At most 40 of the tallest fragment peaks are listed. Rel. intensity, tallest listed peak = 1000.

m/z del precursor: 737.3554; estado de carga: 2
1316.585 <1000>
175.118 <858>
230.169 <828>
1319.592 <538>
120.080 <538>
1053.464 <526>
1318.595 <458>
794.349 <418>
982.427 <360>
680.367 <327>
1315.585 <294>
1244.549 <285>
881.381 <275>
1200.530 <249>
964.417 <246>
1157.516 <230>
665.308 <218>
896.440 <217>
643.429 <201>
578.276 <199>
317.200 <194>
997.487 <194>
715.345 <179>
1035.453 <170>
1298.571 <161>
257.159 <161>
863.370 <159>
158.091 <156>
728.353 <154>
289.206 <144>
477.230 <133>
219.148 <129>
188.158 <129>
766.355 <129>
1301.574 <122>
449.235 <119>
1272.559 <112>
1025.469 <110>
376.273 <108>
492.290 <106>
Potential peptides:
1. [TMT6plex]-SC[Carbamidomethyl]TSESTAFVR (prob. 0.99)
Chemical formula: C58[13C]4H101N16[15N]O22S
Calculated mass: 1472.7132 Da
Precursor mass error: -11.5 ppm
Matched intensity: 67%
Bonds covered: 10 of 10
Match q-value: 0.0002
Assigned peaks: 120.080 [immonium F], 158.091 [y1-NH3], 175.118 [y1], 230.169 [whole tag], 257.159 [y2-NH3], 289.206 [a1], 317.200 [b1], 449.235 [a2], 477.230 [b2], 492.290 [y4], 578.276 [b3], 665.308 [b4], 680.367 [y6], 728.353 [precursor-H2O++], 766.355 [a5], 794.349 [b5], 863.370 [b6-H2O], 881.381 [b6], 896.440 [y8], 964.417 [b7-H2O], 982.427 [b7], 997.487 [y9], 1025.469 [a8], 1035.453 [b8-H2O], 1053.464 [b8], 1157.516 [y10], 1200.530 [b9]

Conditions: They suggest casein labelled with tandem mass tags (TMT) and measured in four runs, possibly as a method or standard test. Protein digestion was performed with trypsin. The spectra were recorded with HCD fragmentation.